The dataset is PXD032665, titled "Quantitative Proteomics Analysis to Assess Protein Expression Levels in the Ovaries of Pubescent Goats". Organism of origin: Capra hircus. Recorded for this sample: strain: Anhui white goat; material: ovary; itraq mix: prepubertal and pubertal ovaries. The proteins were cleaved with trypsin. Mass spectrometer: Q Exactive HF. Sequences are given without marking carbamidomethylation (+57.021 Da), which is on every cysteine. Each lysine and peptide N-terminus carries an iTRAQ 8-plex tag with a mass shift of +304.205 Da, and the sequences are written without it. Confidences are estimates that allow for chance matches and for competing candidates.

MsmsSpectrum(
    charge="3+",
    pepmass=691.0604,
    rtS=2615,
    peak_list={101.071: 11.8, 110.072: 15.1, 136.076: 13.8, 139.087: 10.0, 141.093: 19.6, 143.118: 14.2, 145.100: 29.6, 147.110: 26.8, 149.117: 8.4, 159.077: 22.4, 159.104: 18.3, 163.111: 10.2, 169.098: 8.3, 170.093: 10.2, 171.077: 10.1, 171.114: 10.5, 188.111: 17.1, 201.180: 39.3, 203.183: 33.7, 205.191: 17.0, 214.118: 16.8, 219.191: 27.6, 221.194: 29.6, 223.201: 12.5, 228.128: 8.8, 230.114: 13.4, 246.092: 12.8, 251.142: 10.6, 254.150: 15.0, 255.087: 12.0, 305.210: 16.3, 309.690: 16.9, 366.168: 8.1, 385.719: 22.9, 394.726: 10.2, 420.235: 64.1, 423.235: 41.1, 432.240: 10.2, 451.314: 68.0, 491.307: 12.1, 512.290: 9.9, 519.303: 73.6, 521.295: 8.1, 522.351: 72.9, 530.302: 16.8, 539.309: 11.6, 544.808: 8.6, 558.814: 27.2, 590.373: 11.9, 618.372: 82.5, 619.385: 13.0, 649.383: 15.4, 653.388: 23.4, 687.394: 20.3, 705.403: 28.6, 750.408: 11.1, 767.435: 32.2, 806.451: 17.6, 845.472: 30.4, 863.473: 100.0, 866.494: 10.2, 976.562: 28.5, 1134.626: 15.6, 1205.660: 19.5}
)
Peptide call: DVVSTGLTGAVNMAK, confident, 99%
Elemental formula: C75[13C]14H155N23[15N]2O28S
Bond coverage: 13 of 14
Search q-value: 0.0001
Source protein: Perilipin-4 (PLIN4, A0A452E3D3)
Protein's organism: Capra hircus
Precursor neutral mass: 2070.159 Da
Explained peaks:
m/z 451.314: y1
m/z 522.351: y2
m/z 653.388: y3
m/z 767.435: y4
m/z 866.494: y5
m/z 420.235: b1
m/z 519.303: b2
m/z 618.372: b3
m/z 705.403: b4
m/z 806.451: b5
m/z 863.473: b6
m/z 976.562: b7
m/z 1134.626: b9
m/z 1205.660: b10
m/z 750.408: y4-NH3
m/z 539.309: y8-H2O 2+
m/z 687.394: b4-H2O
m/z 845.472: b6-H2O
m/z 491.307: a2
m/z 590.373: a3
m/z 159.077: TG internal
m/z 214.118: VN internal
m/z 230.114: TGA internal
m/z 305.210: cleaved tag